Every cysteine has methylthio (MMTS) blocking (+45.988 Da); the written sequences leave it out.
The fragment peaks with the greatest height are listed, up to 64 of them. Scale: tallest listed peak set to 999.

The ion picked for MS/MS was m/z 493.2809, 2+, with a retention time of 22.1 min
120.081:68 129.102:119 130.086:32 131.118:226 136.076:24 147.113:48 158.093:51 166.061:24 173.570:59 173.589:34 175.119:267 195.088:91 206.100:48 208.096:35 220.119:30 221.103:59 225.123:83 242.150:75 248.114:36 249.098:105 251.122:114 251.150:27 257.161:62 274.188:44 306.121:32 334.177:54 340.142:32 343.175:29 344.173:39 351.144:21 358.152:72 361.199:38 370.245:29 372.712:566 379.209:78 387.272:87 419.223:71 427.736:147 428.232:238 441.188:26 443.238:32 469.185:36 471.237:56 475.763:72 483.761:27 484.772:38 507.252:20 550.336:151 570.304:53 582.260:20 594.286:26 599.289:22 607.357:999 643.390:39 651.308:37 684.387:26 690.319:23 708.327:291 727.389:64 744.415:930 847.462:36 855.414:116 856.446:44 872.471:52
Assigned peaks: 175.119 = y1+ +R; 274.188 = y2+ +V; 387.272 = y3+ +I; 550.336 = y4+ +Y; 607.357 = y5+ +G; 744.415 = y6+ +H; 372.712 = y6++; 872.471 = y7+ +Q; 242.150 = b2+ +LQ; 379.209 = b3+ +H; 599.289 = b5+ +GY; 158.093 = y1-NH3+; 257.161 = y2-NH3+; 370.245 = y3-NH3+; 727.389 = y6-NH3+; 428.232 = y7-NH3++; 225.123 = b2-NH3+; 361.199 = b3-H2O+; 484.772 = prec-NH3++; 195.088 = HG internal; 334.177 = GYI internal; 358.152 = HGY internal; 471.237 = HGYI internal; 136.076 = imm. Y
Best candidate: LQHGYIVR
How sure: very strong, 99%
Runners-up: none in contention
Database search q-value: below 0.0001
Source protein: Predicted gene 12888 (Gm12888, Q3UW77)
Position in protein: 100-107
Measured neutral mass: 984.547 Da
Order not fixed by the main ion series: none

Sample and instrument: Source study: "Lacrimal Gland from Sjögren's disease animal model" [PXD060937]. Source organism: Mus musculus. Conditions of this sample: material: lacrimal gland; strain: BALB/c; health: healthy control; time: 38 weeks of age; extract: urea lysate, S-Trap tryptic digest. Protease used: trypsin. Fragmentation was carried out by HCD, with Orbitrap Fusion ETD as the instrument.